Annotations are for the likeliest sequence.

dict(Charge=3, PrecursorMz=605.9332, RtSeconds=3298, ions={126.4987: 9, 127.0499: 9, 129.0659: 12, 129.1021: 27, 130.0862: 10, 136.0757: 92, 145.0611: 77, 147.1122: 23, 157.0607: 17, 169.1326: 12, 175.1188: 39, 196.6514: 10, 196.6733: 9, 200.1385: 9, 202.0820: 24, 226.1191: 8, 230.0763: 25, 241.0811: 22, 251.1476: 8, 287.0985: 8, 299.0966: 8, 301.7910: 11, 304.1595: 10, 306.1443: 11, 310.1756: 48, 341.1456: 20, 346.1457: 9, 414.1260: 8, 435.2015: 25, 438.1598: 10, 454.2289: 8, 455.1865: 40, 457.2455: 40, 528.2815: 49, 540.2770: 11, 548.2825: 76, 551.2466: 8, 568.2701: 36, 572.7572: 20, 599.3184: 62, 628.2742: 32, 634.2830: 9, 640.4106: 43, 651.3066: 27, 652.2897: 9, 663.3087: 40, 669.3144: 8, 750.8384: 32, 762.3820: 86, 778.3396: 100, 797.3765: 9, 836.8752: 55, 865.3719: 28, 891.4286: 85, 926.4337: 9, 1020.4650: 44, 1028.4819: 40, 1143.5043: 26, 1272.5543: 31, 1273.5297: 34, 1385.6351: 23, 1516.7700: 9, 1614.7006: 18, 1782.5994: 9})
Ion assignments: 778.3396 is y6, 891.4286 is y7, 145.0611 is b2, 548.2825 is y4, 663.3087 is y5, 1028.4819 is y8, 175.1188 is y1, 628.2742 is y10-NH3²⁺, 1272.5543 is y10, 1143.5043 is y9, 230.0763 is GGD internal, 435.2015 is y3, 202.0820 is b3, 1385.6351 is y11, 1614.7006 is y13, 304.1595 is y2, 127.0499 is b2-H2O, 299.0966 is b4-H2O, 287.0985 is GDN internal, 414.1260 is b5-NH3
Sequence: SGGDNLEDHLDDLMER 0.99
Mods: none | Error: +2.0 ppm | Backbone bonds with an ion: 13 of 15 | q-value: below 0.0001 | Protein match: Nucleoporin NUP120 (SMACR_04276, A0A8S8ZYE1) | Neutral mass: 1814.778 Da | Stretches of unproven order: S1-G2, D4-N5
Probable second peptide in the scan: NPQDITQEEYAAFYK, 3+, precursor 606.28. Ions: 147.1122 is y1, 310.1756 is y2, 455.1865 is b4, 457.2455 is y3, 528.2815 is y4, 568.2701 is b5, 599.3184 is y5, 762.3820 is y6, 797.3765 is b7, 1020.4650 is y8

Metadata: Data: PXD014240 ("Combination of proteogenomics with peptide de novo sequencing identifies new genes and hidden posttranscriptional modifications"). In terms of species, the sample is from Sordaria macrospora. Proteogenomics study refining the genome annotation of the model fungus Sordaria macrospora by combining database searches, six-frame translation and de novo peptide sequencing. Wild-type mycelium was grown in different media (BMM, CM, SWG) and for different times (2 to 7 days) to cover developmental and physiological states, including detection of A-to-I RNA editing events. Conditions of this sample: strain: R19027 (wild type); genotype: wild type; genome: PRJNA391581; material: mycelium; time: 7 days; medium: BMM liquid medium; method: trypsin digestion, pH 8. Protease used: trypsin.